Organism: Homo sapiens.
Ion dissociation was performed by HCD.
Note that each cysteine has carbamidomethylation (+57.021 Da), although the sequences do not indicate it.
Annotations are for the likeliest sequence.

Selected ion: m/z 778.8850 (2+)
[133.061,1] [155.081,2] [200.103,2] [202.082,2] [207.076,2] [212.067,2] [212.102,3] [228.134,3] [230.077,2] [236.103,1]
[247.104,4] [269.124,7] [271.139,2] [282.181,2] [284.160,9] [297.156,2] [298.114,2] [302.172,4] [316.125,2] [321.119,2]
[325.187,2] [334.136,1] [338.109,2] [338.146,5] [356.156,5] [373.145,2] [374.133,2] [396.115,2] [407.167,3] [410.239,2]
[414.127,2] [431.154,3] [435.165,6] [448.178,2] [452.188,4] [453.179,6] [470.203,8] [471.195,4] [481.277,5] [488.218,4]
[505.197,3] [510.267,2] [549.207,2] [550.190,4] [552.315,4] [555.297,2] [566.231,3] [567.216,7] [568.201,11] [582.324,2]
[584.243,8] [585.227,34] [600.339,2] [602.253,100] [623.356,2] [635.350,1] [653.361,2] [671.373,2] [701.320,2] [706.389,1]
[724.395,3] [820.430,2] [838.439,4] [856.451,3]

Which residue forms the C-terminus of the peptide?
Asparagine, written N.

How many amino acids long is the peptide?
The peptide has 18 residues.

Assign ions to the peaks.
133.061 → y1
247.104 → y2
334.136 → y3
448.178 → y5
505.197 → y6
602.253 → y7
701.320 → y8
302.172 → b3
600.339 → b6
671.373 → b7
856.451 → b10
230.077 → y2-NH3
316.125 → y3-H2O
373.145 → y4-H2O
374.133 → y4-NH3
431.154 → y5-NH3
584.243 → y7-H2O
585.227 → y7-NH3
284.160 → b3-H2O
582.324 → b6-H2O
653.361 → b7-H2O
724.395 → b8-H2O
838.439 → b10-H2O
155.081 → internal-PG
200.103 → internal-QA
202.082 → internal-SN
212.102 → internal-PGG
228.134 → internal-VQ
269.124 → internal-PGGG
271.139 → internal-QAA
356.156 → internal-PGGGS

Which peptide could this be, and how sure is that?
TSIVQAAAGGVPGGGSNN (high, 99%)

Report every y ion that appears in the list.
y1, y2, y3, y5, y6, y7 and y8.

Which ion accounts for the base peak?
For m/z 602.253, the assignment is y7: the last 7 residues (PGGGSNN), charge 1+.

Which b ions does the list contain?
b3, b6, b7 and b10.